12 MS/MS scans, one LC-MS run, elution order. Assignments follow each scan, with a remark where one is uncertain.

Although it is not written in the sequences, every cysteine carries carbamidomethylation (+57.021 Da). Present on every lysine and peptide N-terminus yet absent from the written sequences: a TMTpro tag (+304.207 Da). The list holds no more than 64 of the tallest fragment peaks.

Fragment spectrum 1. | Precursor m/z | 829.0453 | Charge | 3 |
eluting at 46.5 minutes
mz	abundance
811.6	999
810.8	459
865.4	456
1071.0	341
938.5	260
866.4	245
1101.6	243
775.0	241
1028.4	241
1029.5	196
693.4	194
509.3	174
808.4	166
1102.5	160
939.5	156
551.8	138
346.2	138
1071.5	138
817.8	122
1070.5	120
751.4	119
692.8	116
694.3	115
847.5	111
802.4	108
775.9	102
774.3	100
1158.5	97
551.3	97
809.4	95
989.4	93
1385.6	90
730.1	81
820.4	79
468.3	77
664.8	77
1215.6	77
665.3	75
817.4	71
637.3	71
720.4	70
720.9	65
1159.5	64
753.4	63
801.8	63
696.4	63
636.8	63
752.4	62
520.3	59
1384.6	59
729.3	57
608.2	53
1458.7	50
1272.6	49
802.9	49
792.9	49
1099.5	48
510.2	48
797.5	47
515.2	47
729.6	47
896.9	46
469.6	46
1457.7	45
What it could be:
* YGGGGGGQYGGGGQYGGGGQYGGGR - firm
Modifications: only the fixed ones; Mass error: +0.5 ppm; Explained intensity: 58%; Measured neutral mass: 2484.114 Da
Peak annotations: 346.2: y4; 468.3: b1; 509.3: y5; 510.2: y5+i; 551.3: b9²⁺; 636.8: b12²⁺; 637.3: y6; 665.3: b13²⁺; 692.8: y16²⁺; 696.4: b5; 720.4: b14-H2O²⁺; 729.3: b14²⁺; 751.4: y8; 752.4: y8+i; 753.4: b6; 774.3: y17²⁺; 808.4: y9; 809.4: y9+i; 810.8: b15²⁺; 847.5: y10-H2O; 865.4: y10; 866.4: y10+i; 938.5: b8; 939.5: b8+i; 989.4: b20²⁺; 1028.4: y11; 1029.5: y11+i; 1070.5: b21²⁺; 1101.6: b9; 1102.5: b9+i; 1158.5: b10; 1159.5: b10+i; 1215.6: b11; 1272.6: b12; 1384.6: y16; 1457.7: b14; 1458.7: b14+i

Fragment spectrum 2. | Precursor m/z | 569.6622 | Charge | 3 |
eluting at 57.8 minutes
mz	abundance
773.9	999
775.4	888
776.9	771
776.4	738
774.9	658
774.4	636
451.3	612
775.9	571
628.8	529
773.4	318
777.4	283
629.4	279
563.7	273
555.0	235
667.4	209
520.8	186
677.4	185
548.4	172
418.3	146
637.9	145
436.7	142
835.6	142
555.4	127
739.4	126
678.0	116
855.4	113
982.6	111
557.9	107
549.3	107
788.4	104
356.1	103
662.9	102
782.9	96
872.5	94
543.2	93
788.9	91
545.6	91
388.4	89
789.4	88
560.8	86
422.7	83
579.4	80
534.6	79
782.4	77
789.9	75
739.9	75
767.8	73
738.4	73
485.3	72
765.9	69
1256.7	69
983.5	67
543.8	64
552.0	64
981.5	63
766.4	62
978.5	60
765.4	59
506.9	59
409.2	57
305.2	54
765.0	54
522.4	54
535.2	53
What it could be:
* RYTFPATDK - firm
Modifications: only the fixed ones; Mass error: -0.0 ppm; Explained intensity: 24%; Measured neutral mass: 1705.965 Da
Peak annotations: 409.2: y5-H2O²⁺; 418.3: y5²⁺; 436.7: b4²⁺; 451.3: y1; 485.3: b5²⁺; 520.8: b6²⁺; 548.4: y2-H2O; 563.7: precursor-H2O³⁺; 628.8: b8²⁺; 667.4: y3; 738.4: y4; 835.6: y5; 872.5: b4; 982.6: y6; 983.5: y6+i; 1256.7: b8

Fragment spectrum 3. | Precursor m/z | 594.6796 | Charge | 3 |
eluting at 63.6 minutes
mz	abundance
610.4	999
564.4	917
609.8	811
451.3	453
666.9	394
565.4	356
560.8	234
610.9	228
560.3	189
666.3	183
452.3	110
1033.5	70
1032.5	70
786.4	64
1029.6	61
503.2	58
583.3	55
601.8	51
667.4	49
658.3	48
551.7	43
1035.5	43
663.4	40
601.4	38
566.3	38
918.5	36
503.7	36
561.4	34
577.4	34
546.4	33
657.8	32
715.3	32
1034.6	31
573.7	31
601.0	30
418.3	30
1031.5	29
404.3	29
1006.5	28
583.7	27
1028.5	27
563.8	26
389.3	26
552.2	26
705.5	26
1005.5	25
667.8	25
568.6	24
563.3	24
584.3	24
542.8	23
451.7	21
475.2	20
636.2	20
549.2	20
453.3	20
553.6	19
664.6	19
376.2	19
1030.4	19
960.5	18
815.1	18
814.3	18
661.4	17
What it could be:
* IASEDGQNVLK - firm
Modifications: only the fixed ones; Mass error: -0.6 ppm; Explained intensity: 46%; Measured neutral mass: 1781.017 Da
Peak annotations: 418.3: b1; 451.3: y1; 560.3: b8²⁺; 564.4: y2; 565.4: y2+i; 609.8: b9²⁺; 663.4: y3; 664.6: y3+i; 666.3: b10²⁺; 705.5: b4; 1005.5: b7

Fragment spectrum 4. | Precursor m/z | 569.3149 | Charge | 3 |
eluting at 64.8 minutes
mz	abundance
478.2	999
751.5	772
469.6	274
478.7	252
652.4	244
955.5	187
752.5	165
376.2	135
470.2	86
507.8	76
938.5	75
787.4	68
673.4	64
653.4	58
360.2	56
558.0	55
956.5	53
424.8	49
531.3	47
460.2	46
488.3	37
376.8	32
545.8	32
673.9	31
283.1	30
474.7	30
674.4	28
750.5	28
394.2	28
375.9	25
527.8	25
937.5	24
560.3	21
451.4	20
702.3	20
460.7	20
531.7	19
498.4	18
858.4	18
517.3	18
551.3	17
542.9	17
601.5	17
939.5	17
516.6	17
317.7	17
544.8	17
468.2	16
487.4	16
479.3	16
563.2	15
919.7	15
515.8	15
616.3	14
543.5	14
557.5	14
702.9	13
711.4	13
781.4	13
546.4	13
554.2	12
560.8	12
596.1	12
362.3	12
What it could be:
* ISFVPANGQQGQR - firm
Modifications: only the fixed ones; Mass error: -0.2 ppm; Explained intensity: 68%; Measured neutral mass: 1704.923 Da
Peak annotations: 360.2: y3; 376.2: b4²⁺; 394.2: y7²⁺; 451.4: b6-H2O²⁺; 470.2: y4-H2O; 478.2: y9²⁺; 488.3: y4; 527.8: y10²⁺; 545.8: b8²⁺; 652.4: b3; 653.4: b3+i; 673.4: y6; 673.9: b10²⁺; 751.5: b4; 752.5: b4+i; 787.4: y7; 938.5: y9-NH3; 939.5: y9-NH3+i; 955.5: y9; 956.5: y9+i

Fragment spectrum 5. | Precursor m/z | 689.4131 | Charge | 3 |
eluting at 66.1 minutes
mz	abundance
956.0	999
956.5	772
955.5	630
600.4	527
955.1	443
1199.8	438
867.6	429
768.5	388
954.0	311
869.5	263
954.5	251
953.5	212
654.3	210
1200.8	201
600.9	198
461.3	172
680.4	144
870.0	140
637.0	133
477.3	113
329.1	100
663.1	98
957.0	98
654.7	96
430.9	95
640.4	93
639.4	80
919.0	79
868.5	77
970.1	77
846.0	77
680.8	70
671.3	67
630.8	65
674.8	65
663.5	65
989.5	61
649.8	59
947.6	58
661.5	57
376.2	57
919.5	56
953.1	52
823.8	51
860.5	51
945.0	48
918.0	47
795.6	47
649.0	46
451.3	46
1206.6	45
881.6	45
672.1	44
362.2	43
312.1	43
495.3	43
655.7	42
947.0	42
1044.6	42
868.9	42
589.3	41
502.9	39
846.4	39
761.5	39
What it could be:
* ATYQVPIEVKPGR - firm
Modifications: only the fixed ones; Mass error: -0.3 ppm; Explained intensity: 34%; Measured neutral mass: 2065.217 Da
Peak annotations: 312.1: y3-NH3; 329.1: y3; 376.2: b1; 430.9: y5²⁺; 477.3: b2; 495.3: y6²⁺; 600.4: y8²⁺; 640.4: b3; 761.5: y4; 768.5: b4; 795.6: y11²⁺; 846.0: y12²⁺; 860.5: y5; 867.6: b5; 868.5: b5+i; 869.5: b10²⁺; 918.0: b11²⁺; 989.5: y6; 1199.8: y8; 1200.8: y8+i; 1206.6: b8

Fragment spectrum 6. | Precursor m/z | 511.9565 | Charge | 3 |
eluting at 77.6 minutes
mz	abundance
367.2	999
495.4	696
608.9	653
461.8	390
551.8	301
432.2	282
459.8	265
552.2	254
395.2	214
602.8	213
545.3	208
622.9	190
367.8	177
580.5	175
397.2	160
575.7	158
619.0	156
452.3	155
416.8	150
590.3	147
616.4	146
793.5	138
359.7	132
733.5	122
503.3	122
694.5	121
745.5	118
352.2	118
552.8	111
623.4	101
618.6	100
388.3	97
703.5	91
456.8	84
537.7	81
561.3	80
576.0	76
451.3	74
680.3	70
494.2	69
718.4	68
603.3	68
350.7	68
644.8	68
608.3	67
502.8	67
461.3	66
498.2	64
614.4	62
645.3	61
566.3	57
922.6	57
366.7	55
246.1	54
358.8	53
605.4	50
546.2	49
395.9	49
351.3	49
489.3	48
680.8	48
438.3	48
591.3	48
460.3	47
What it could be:
* AAGTLAEALDAAR - good
Modifications: only the fixed ones; Mass error: -0.4 ppm; Explained intensity: 28%; Measured neutral mass: 1532.848 Da
Peak annotations: 246.1: y2; 395.2: b6²⁺; 432.2: y4; 459.8: b7²⁺; 495.4: b8²⁺; 545.3: y5; 546.2: y5+i; 551.8: b9²⁺; 605.4: b4; 616.4: y6; 644.8: b11²⁺; 680.3: b12²⁺; 718.4: b5; 745.5: y7

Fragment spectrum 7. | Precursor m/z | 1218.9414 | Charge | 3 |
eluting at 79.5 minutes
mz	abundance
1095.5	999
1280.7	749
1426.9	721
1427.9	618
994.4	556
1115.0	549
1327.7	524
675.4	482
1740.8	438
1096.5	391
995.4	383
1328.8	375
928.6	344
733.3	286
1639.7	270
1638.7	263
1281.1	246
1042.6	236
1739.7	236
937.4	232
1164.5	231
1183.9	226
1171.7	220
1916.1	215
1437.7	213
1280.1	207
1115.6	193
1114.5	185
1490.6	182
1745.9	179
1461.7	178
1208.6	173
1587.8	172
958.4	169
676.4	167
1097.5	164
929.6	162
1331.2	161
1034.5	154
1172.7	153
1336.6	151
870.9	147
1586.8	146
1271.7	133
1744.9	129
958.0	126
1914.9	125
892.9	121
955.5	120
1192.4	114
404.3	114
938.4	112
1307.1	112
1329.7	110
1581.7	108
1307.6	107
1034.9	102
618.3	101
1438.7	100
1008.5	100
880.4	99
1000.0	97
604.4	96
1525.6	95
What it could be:
* VISAPGVNEGVVCGTGITGGSTQITGGFDQDEAR as its M+1 isotope - good
Modifications: only the fixed ones; Explained intensity: 75%; Measured neutral mass: 3653.802 Da (M+1 peak)
Peak annotations: 404.3: b1; 604.4: b3; 618.3: y5; 675.4: b4; 676.4: b4+i; 733.3: y6; 870.9: y17²⁺; 880.4: y7; 928.6: b7; 929.6: b7+i; 937.4: y8; 938.4: y8+i; 955.5: y19²⁺; 958.4: b17²⁺; 994.4: y9; 995.4: y9+i; 1008.5: b18²⁺; 1034.5: y21²⁺; 1042.6: b8; 1095.5: y10; 1096.5: y10+i; 1114.5: y22²⁺; 1171.7: b9; 1172.7: b9+i; 1208.6: y11; 1280.1: b24²⁺; 1327.7: b11; 1328.8: b11+i; 1331.2: b25²⁺; 1336.6: y12; 1426.9: b12; 1427.9: b12+i; 1437.7: y13; 1438.7: y13+i; 1461.7: b28²⁺; 1490.6: y30²⁺; 1525.6: y31²⁺; 1581.7: y15; 1586.8: b13; 1587.8: b13+i; 1638.7: y16; 1639.7: y16+i; 1739.7: y17; 1740.8: b33²⁺; 1744.9: b15

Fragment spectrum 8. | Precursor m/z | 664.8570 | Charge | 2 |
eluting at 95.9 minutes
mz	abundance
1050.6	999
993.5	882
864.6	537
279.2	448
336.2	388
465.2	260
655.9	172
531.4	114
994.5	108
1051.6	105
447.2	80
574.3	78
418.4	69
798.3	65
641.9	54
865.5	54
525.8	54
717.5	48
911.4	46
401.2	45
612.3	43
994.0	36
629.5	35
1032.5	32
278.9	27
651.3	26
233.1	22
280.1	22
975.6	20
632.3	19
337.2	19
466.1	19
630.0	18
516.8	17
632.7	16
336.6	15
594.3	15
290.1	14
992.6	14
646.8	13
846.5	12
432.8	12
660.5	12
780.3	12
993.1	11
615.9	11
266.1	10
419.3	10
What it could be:
* LLEGFEGPY - firm
Modifications: only the fixed ones; Mass error: +0.7 ppm; Explained intensity: 86%; Measured neutral mass: 1327.699 Da
Peak annotations: 279.2: y2; 336.2: y3; 418.4: b1; 419.3: b1+i; 447.2: y4-H2O; 465.2: y4; 466.1: y4+i; 531.4: b2; 612.3: y5; 651.3: y6-H2O; 655.9: precursor-H2O²⁺; 717.5: b4; 798.3: y7; 864.6: b5; 865.5: b5+i; 911.4: y8; 993.5: b6; 1032.5: b7-H2O; 1050.6: b7; 1051.6: b7+i

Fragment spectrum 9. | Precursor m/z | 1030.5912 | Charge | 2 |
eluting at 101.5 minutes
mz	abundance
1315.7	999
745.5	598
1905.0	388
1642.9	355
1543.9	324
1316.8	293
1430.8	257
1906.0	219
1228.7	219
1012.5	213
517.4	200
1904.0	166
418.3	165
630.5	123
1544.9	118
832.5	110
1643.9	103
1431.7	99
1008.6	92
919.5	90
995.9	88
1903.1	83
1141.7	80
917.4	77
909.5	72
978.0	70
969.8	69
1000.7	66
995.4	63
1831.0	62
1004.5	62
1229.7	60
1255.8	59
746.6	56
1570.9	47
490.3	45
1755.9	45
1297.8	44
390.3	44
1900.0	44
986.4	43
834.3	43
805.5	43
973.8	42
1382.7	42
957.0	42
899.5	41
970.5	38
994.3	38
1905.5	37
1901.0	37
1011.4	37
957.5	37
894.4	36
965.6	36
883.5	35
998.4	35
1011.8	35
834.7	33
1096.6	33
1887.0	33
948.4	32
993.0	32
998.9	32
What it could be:
* LVLDSPVLNWETTLR - firm
Modifications: only the fixed ones; Mass error: +1.9 ppm; Explained intensity: 64%; Measured neutral mass: 2059.168 Da
Peak annotations: 390.3: a1; 418.3: b1; 490.3: y4; 517.4: b2; 630.5: b3; 745.5: b4; 746.6: b4+i; 805.5: y6; 832.5: b5; 919.5: y7; 1000.7: a7; 1141.7: b8; 1228.7: y10; 1229.7: y10+i; 1255.8: b9; 1297.8: y11-H2O; 1315.7: y11; 1316.8: y11+i; 1430.8: y12; 1431.7: y12+i; 1543.9: y13; 1544.9: y13+i; 1570.9: b11; 1642.9: y14; 1643.9: y14+i; 1755.9: b13-NH3

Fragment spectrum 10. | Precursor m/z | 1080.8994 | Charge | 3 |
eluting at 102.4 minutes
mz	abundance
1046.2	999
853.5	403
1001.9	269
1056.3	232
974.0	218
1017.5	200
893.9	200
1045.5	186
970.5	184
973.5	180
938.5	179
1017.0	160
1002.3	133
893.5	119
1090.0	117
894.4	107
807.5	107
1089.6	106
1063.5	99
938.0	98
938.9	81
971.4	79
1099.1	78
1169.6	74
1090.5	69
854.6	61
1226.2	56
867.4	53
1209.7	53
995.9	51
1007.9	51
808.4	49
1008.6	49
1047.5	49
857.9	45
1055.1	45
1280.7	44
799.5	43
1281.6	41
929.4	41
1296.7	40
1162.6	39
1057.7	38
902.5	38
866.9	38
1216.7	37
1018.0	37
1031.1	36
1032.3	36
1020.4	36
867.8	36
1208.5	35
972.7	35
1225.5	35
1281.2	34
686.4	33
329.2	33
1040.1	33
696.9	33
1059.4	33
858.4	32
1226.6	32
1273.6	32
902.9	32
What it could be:
* VVDITGQVVTEDATAAASYPAPVITDIYG - tentative
Measured neutral mass: 3239.676 Da
Peak annotations: 893.5: b15-H2O²⁺; 902.5: b15²⁺; 938.5: b16²⁺; 974.0: b17²⁺; 1017.0: b18²⁺; 1017.5: b7; 1045.5: y10; 1089.6: b19-H2O²⁺; 1280.7: b23²⁺

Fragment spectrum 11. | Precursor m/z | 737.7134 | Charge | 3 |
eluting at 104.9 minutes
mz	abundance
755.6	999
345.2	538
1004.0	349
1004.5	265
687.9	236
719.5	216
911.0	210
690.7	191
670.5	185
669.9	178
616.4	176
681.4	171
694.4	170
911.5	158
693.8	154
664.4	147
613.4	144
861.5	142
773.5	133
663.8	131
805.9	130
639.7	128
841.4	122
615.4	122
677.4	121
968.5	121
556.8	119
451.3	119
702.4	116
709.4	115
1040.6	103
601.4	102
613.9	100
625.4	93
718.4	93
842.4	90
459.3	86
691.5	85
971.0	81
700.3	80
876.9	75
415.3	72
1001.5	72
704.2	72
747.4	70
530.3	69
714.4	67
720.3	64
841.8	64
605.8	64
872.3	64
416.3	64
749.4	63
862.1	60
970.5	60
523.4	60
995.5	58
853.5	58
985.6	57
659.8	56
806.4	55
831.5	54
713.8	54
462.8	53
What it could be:
* GEQAYAQGTGLIDIVDAW - good
Modifications: only the fixed ones; Mass error: +0.2 ppm; Explained intensity: 18%; Measured neutral mass: 2210.118 Da
Peak annotations: 601.4: b3-H2O; 605.8: b9²⁺; 625.4: b10-H2O²⁺; 700.3: y6-H2O; 718.4: y6; 747.4: b12²⁺; 831.5: y7; 853.5: b5; 861.5: b14²⁺; 911.0: b15²⁺; 968.5: b16²⁺; 1001.5: y9; 1004.0: b17²⁺

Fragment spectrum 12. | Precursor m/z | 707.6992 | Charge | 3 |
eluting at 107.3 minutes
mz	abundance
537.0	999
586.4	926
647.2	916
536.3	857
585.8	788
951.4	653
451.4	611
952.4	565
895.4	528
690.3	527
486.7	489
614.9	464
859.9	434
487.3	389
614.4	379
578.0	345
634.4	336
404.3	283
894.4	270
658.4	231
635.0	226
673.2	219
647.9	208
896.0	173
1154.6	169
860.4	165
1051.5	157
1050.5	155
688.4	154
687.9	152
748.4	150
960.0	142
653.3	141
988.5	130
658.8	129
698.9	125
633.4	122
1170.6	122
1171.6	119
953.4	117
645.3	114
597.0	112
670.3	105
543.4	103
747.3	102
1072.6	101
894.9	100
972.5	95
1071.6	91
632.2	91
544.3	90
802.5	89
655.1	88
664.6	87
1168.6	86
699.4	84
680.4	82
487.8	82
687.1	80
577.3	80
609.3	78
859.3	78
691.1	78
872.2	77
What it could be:
* VPWDVAVVGFDDIAEGQ - good
Modifications: only the fixed ones; Mass error: +0.3 ppm; Explained intensity: 26%; Measured neutral mass: 2120.076 Da
Peak annotations: 404.3: y4 or b1; 585.8: b8²⁺; 614.4: b9²⁺; 632.2: y6; 687.9: b10²⁺; 747.3: y7; 802.5: b4; 859.9: b13²⁺; 894.4: y8; 895.4: b14²⁺; 951.4: y9; 972.5: b6; 1050.5: y10; 1071.6: b7; 1170.6: b8

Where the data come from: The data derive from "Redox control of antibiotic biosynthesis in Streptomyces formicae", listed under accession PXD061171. Taxon: Streptomyces formicae. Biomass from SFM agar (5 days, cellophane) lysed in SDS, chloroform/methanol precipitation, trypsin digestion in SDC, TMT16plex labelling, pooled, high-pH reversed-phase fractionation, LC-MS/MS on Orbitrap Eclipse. Protease for the digest: trypsin. Fragmentation was carried out by CID, with Orbitrap Eclipse as the instrument. MS2 resolution: low (0.5 m/z tolerance).